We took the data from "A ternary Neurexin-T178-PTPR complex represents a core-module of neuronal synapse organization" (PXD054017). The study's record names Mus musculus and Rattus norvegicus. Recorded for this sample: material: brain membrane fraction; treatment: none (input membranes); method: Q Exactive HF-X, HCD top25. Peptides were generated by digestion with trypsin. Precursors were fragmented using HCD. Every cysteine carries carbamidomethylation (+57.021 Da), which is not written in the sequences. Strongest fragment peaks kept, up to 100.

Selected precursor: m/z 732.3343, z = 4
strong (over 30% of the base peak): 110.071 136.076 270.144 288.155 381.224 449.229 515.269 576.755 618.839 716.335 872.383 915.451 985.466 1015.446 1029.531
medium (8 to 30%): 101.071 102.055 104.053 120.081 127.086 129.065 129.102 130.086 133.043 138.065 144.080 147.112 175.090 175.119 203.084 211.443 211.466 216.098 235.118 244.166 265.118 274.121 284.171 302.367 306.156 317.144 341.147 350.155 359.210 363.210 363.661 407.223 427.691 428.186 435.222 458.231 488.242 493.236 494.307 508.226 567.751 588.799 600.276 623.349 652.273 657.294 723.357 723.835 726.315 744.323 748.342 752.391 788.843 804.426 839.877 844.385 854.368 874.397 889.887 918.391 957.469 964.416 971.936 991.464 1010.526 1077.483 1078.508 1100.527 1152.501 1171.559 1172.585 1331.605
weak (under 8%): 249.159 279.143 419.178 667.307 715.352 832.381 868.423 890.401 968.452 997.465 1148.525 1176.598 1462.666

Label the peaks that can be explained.
immonium Q 101.07
immonium E 102.06
immonium M 104.05
immonium H 110.07
AG internal 129.07
y1-H2O+ 129.10
y1-NH3+ 130.09
immonium C(cam) 133.04
immonium Y 136.08
y1+ 147.11
SQ internal 216.10
PH internal 235.12
YT internal 265.12
y2+ 284.17
TTN internal 317.14
y3-H2O+ 363.21
b7-H2O++ 363.66
y3+ 381.22
b8-H2O++ 427.69
b8-NH3++ 428.19
y7-H2O++ 449.23
y7++ 458.23
b9++ 493.24
y4+ 494.31
b5+ 600.28
y5+ 623.35
b6+ 657.29
b12-NH3++ 667.31
a7+ 716.34
b13-H2O++ 723.84
b7-H2O+ 726.32
b7+ 744.32
y6+ 752.39
y13++ 788.84
a8+ 844.39
b8-H2O+ 854.37
b8+ 872.38
y15++ 889.89
y15++ 13C 890.40
y7+ 915.45
a9+ 957.47
b9-NH3+ 968.45
b9+ 985.47
y9+ 1100.53
b10+ 1148.53
y10+ 1171.56
y11+ 1331.61

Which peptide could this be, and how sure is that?
AREENGSQLYTTNMCAGQYEELPHK (prob. 0.99)